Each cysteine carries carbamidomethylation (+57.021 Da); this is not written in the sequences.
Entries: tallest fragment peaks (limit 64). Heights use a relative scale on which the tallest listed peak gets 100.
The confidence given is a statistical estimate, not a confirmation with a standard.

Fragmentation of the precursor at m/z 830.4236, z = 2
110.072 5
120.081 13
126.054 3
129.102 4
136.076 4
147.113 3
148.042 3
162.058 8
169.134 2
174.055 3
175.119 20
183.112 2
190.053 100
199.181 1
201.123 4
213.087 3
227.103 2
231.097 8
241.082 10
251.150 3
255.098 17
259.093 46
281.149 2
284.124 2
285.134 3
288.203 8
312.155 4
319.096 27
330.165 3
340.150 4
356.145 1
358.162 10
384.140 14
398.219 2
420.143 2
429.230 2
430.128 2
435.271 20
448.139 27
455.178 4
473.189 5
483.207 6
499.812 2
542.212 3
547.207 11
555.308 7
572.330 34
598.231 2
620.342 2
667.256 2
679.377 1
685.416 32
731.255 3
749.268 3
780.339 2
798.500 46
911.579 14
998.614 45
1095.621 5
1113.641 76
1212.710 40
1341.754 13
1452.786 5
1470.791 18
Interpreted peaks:
  175.119 y1 +R
  288.203 y2 +L
  435.271 y3 +F
  572.330 y4 +H
  685.416 y5 +L
  798.500 y6 +I
  911.579 y7 +I
  998.614 y8 +S
  499.812 y8^2
  1113.641 y9 +D
  1212.710 y10 +V
  1341.754 y11 +E
  1470.791 y12 +E
  190.053 b1 +[+42.0106]-M[+15.9949]
  319.096 b2 +E
  448.139 b3 +E
  547.207 b4 +V
  749.268 b6 +DS
  555.308 y4-17
  1095.621 y9-18
  1452.786 y12-18
  255.098 b2-64
  384.140 b3-64
  430.128 b3-18
  483.207 b4-64
  598.231 b5-64
  731.255 b6-18
  162.058 a1
  420.143 a3
  183.112 internal SI-18
  201.123 internal SI
  231.097 internal EE-28
  241.082 internal EE-18
  251.150 internal LH
  259.093 internal EE
  285.134 internal HF
  340.150 internal EEV-18
  358.162 internal EEV
  398.219 internal LHF
  473.189 internal EEVD
  110.072 imm. H
  120.081 imm. F
Candidate sequences: {"[+42.0106]-M[+15.9949]EEVDSIILHFLR": "99%"}
Modified residues: acetylation on the N-terminus and oxidation on M1; Molecular formula: C74H118N18O23S; Calculated mass: 1658.8338 Da; Error: -0.7 ppm; Matched intensity: 93%; Cleavages seen: 12 of 12; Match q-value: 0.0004; Observed mass: 1658.833 Da; Order not shown by the fragments: none

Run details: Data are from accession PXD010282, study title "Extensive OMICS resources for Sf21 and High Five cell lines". Species in the dataset: Spodoptera frugiperda and Trichoplusia ni. Sample details: strain: Sf21; material: cells; extract: tryptic peptides, high pH reversed-phase prefractionated; method: MaxQuant Andromeda peak list, HCD FTMS. Digestion was done with trypsin. Fragments with a clear isotope pattern were recalculated as singly charged ions.